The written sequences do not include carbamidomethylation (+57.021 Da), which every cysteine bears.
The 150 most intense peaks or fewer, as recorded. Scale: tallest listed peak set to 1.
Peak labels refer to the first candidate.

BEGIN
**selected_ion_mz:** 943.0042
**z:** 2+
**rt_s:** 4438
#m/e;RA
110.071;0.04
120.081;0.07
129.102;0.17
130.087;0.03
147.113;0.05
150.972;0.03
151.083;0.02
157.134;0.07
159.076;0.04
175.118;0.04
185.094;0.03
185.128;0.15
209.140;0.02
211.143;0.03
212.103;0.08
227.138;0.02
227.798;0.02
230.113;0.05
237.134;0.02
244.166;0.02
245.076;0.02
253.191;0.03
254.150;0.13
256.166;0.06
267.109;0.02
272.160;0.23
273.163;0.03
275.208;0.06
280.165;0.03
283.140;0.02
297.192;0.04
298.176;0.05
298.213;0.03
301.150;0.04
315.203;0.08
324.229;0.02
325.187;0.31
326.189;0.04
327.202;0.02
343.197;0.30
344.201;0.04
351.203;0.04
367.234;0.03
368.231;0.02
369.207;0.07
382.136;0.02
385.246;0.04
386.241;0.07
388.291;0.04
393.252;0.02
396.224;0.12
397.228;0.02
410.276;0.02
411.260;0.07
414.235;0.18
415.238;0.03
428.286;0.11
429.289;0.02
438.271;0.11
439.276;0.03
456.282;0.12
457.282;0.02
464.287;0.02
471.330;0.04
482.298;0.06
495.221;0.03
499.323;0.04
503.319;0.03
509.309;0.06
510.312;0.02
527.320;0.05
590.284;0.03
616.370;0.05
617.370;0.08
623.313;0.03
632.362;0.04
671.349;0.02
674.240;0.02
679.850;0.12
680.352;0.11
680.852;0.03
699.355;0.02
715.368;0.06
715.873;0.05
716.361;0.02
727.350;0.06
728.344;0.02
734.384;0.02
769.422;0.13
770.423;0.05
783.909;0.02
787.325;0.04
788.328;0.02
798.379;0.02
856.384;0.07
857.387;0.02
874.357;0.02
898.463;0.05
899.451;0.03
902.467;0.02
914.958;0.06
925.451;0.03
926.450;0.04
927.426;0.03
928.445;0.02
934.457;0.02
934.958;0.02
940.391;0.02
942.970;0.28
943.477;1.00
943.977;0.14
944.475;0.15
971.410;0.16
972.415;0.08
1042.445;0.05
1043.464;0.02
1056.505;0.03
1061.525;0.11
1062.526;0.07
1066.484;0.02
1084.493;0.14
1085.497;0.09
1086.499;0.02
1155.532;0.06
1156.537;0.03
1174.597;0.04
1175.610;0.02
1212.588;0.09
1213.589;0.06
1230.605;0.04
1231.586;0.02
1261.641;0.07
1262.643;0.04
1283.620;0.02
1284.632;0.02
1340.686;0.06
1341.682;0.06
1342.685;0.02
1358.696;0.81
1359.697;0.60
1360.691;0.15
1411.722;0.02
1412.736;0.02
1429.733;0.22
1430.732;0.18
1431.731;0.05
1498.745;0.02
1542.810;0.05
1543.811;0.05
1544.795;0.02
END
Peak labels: 147.113 -> y1, 275.208 -> y2, 388.291 -> y3, 503.319 -> y4, 632.362 -> y5, 769.422 -> y6, 898.463 -> y7, 1061.525 -> y8, 1261.641 -> y10, 1358.696 -> y11, 679.850 -> y11^2, 1429.733 -> y12, 715.368 -> y12^2, 1542.810 -> y13, 185.128 -> b2, 272.160 -> b3, 343.197 -> b4, 456.282 -> b5, 527.320 -> b6, 129.102 -> y1-18, 130.087 -> y1-17, 1340.686 -> y11-18, 1411.722 -> y12-18, 254.150 -> b3-18, 325.187 -> b4-18, 438.271 -> b5-18, 509.309 -> b6-18, 157.134 -> a2, 244.166 -> a3, 315.203 -> a4, 428.286 -> a5, 499.323 -> a6, 159.076 -> int. AS, 212.103 -> int. ASA-18, 230.113 -> int. ASA, 245.076 -> int. ED, 256.166 -> int. ALA, 267.109 -> int. EH, 280.165 -> int. PSI-18, 298.176 -> int. PSI, 382.136 -> int. HED, 495.221 -> int. HEDI, 590.284 -> int. PSIYE, 110.071 -> imm H, 273.163 -> b3+i, 326.189 -> b4-18+i, 344.201 -> b4+i, 429.289 -> a5+i, 439.276 -> b5-18+i, 457.282 -> b5+i, 510.312 -> b6-18+i, 680.352 -> y11^2+i, 680.852 -> y11^2+2i, 715.873 -> y12^2+i, 770.423 -> y6+i, 1062.526 -> y8+i, 1262.643 -> y10+i, 1341.682 -> y11-18+i, 1342.685 -> y11-18+2i, 1359.697 -> y11+i, 1360.691 -> y11+2i, 1412.736 -> y12-18+i, 1430.732 -> y12+i, 1431.731 -> y12+2i, 1543.811 -> y13+i
Matches: {"LASALAPSIYEHEDIKK": "high, 99%"}
Modifications: none
Calculated mass: 1883.9993 Da
Precursor mass error: -2.9 ppm
Share of listed intensity explained: 56%
Bond coverage: 14 of 16
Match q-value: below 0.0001

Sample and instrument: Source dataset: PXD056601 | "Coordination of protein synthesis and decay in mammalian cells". The sample was taken from Mus musculus. Proteolysis was carried out with trypsin. Note that the data were acquired on Orbitrap Exploris 480 with HCD fragmentation.